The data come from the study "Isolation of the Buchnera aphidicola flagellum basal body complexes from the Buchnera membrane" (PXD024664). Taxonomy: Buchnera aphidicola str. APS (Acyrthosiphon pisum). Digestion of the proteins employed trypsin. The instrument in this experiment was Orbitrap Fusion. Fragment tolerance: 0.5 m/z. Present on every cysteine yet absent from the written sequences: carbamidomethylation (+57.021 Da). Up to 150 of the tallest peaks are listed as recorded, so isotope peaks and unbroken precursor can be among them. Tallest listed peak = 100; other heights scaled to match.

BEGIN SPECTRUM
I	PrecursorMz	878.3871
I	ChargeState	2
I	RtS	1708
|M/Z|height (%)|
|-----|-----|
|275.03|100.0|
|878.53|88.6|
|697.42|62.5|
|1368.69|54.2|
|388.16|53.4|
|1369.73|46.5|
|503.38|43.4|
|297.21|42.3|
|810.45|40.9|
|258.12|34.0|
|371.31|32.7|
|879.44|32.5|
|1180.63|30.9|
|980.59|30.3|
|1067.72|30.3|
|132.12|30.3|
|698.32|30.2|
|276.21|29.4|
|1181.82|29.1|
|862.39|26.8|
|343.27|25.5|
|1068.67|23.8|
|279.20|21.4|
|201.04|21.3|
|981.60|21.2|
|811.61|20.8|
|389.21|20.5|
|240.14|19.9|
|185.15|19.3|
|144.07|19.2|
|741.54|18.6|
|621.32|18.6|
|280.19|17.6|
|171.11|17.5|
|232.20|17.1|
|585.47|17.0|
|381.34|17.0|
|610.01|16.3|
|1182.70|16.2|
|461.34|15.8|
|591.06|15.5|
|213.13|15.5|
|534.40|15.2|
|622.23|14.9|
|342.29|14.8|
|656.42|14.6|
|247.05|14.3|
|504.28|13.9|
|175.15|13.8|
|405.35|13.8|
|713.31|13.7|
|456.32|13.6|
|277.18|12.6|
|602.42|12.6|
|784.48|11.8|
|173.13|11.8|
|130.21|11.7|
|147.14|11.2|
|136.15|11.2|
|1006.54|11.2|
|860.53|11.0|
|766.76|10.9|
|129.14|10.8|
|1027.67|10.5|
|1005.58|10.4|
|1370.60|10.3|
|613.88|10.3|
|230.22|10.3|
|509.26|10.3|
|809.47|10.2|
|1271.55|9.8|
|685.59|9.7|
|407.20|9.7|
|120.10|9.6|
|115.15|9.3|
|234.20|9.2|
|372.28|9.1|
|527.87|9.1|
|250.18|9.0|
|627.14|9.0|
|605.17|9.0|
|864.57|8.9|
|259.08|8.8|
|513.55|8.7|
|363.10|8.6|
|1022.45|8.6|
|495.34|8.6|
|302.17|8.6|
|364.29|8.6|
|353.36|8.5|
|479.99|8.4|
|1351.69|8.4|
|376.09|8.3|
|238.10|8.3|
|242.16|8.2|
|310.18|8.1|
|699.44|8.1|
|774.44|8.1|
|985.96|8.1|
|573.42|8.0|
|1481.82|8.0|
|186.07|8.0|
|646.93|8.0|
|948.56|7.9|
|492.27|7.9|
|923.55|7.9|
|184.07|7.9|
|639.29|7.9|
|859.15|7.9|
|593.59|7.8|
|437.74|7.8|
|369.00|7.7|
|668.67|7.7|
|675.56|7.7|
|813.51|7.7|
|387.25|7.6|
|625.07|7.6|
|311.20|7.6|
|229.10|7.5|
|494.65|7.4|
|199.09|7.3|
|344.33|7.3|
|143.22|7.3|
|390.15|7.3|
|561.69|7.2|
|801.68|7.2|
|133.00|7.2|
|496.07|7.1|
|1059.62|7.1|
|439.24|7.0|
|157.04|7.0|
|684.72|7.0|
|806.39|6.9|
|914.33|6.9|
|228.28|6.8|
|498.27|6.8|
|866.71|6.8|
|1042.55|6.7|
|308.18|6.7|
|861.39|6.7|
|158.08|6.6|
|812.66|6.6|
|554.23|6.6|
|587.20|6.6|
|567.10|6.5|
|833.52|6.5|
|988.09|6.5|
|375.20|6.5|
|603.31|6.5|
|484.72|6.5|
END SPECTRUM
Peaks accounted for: b(2) = 275.03, y(11) = 1368.69, b(3) = 388.16, y(11) M+1 = 1369.73, b(2)-NH3 = 258.12, y(12)(2+) = 741.54, y(3) = 381.34, y(5) = 656.42, a(2) = 247.05, y(6) = 784.48, y(1) = 147.14, Imm-Y = 136.15, y(1)-H2O = 129.14, y(8) = 1027.67, y(4) = 509.26, y(10) = 1271.55, Imm-F = 120.10, y(3)-H2O = 363.10, y(2) = 310.18, y(12) = 1481.82, y(4)-NH3 = 492.27, y(5)-NH3 = 639.29
ID: NCLPDENEQFQAYK
Estimated confidence: confident
Mods: only the fixed ones
Monoisotopic mass: 1754.7570 Da
Precursor error: +1.5 ppm
Cleavages seen: 10 of 13
Protein match: Phosphoenolpyruvate-protein phosphotransferase (ptsI, Q9WXI6)
Observed mass: 1754.760 Da